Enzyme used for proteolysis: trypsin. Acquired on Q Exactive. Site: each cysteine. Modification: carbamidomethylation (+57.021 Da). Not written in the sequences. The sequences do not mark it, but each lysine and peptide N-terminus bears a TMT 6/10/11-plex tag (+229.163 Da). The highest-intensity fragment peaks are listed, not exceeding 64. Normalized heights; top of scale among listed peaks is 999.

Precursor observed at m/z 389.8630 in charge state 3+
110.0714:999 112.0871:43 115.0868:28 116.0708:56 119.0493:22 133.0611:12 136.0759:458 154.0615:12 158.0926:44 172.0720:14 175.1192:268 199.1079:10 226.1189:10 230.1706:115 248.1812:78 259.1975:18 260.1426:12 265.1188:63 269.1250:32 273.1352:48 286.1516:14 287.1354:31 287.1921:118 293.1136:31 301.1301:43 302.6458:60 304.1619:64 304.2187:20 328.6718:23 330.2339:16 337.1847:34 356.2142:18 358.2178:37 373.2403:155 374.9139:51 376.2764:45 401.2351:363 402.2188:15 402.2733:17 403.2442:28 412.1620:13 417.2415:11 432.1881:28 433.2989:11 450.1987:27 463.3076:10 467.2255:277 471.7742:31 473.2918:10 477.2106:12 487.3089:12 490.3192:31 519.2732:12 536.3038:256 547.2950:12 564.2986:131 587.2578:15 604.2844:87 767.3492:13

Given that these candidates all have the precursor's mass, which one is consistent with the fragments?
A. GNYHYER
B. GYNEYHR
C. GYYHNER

Answer: A, GNYHYER. A count of matched b and y ions gives 9 for A, 5 for B and 3 for C.

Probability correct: 0.99
Fragment assignments:
* 110.0714 = H immonium
* 136.0759 = Y immonium
* 401.2351 = b2
* 467.2255 = y3
* 175.1192 = y1
* 536.3038 = a3
* 373.2403 = a2
* 564.2986 = b3
* 287.1921 = b1
* 230.1706 = cleaved tag
* 604.2844 = y4
* 304.1619 = y2
* 265.1188 = int(YE-CO)
* 302.6458 = y4 2+
* 273.1352 = int(YH-CO)
* 158.0926 = y1-NH3
* 301.1301 = int(YH)
* 112.0871 = R-NH3 immonium
* 293.1136 = int(YE)
* 287.1354 = y2-NH3
* 450.1987 = y3-NH3
* 259.1975 = a1
* 587.2578 = y4-NH3
* 286.1516 = y2-H2O
* 767.3492 = y5